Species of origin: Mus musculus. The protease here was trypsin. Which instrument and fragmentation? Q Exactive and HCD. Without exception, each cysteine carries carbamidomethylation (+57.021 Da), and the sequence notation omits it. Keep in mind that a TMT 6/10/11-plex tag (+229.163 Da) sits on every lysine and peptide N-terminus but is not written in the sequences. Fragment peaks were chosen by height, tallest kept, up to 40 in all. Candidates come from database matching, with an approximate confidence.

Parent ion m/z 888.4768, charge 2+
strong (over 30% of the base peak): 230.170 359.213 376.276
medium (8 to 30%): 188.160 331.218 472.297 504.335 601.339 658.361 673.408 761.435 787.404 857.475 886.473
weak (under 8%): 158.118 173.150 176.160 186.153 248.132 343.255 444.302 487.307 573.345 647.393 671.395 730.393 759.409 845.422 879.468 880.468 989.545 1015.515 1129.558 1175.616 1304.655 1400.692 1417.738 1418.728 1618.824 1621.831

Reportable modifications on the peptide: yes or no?
Yes, modified as follows: methylation on E9.

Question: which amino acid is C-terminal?
Lysine (K).

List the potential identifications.
1. ELEGEVENE[Methyl]QK [90%]

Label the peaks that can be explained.
376.276  y1
504.335  y2
647.393  y3
761.435  y4
989.545  y6
1175.616  y8
1304.655  y9
1417.738  y10
359.213  b1
472.297  b2
601.339  b3
658.361  b4
787.404  b5
886.473  b6
1015.515  b7
1129.558  b8
487.307  y2-NH3
331.218  a1
444.302  a2
573.345  a3
759.409  a5
879.468  parent-H2O++
230.170  tag ion